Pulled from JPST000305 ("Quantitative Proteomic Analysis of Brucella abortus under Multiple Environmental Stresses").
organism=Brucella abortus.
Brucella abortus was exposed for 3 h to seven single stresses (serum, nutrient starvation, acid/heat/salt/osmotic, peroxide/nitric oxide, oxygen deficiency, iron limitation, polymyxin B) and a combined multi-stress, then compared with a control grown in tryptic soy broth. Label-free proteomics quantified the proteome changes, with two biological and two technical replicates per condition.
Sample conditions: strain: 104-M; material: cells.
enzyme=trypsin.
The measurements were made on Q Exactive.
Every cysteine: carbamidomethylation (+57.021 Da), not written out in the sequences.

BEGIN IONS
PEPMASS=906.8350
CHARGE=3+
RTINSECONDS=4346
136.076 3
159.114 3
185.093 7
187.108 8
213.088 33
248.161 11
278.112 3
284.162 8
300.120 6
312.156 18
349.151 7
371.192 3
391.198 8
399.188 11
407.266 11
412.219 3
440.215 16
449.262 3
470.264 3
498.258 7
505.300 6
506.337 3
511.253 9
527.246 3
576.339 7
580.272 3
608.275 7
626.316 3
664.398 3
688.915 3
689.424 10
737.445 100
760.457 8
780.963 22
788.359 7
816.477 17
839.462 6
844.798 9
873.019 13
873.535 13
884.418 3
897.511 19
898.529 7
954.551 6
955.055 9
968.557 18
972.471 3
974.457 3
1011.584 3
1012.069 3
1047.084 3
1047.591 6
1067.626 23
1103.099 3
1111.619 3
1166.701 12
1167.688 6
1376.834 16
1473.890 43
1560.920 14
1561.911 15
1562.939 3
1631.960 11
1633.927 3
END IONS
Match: VSPDVQANYLASPPLVVAHALAGTVTK (almost certain, 99%)
Modifications: none
Precursor mass error: +2.9 ppm
Intensity explained: 88%
Backbone bonds with an ion: 21 of 26
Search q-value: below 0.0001
Source protein: Aconitate hydratase (acnA, Q57FS8)
Location: 541-567
Species: Brucella abortus
Neutral mass: 2717.483 Da
Fragment annotation: 136.076 immonium Y, 159.114 a2, 185.093 SP internal, 187.108 b2, 213.088 PD internal, 248.161 y2, 278.112 NY internal, 284.162 b3, 300.120 SPD internal, 312.156 PDV internal, 349.151 ANY internal, 371.192 a4, 391.198 NYL internal, 399.188 b4, 407.266 PPLV internal, 440.215 PDVQ internal, 449.262 y9^2, 470.264 a5, 498.258 b5, 505.300 y5, 506.337 PPLVV internal, 511.253 PDVQA internal, 576.339 y6, 626.316 b6, 688.915 y14^2, 689.424 y7, 737.445 y15^2, 760.457 y8, 780.963 y16^2, 816.477 y17^2, 844.798 y25^3, 873.019 y18^2, 897.511 y9, 954.551 y19^2, 955.055 y19^2 isotope, 968.557 y10, 974.457 b9, 1011.584 y20^2, 1047.084 y21^2, 1047.591 y21^2 isotope, 1067.626 y11, 1166.701 y12, 1376.834 y14, 1473.890 y15, 1560.920 y16, 1561.911 y16 isotope, 1631.960 y17